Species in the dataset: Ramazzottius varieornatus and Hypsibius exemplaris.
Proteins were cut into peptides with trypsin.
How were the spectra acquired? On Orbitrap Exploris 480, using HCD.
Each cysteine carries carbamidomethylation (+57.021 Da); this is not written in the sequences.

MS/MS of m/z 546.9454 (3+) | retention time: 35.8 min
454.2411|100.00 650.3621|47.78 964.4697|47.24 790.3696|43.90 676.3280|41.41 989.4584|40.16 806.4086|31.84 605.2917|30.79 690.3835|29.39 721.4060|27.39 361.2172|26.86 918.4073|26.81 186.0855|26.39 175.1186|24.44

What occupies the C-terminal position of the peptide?
It is arginine (R).

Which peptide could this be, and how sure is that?
RAPEPVAGANAEDVSR - 0.99

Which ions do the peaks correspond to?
{"175.1186": "y1+", "186.0855": "internal AN", "361.2172": "y3+", "454.2411": "b4+", "605.2917": "y5+", "650.3621": "b6+", "676.3280": "y6+", "721.4060": "b7+", "790.3696": "y7+", "989.4584": "y10+"}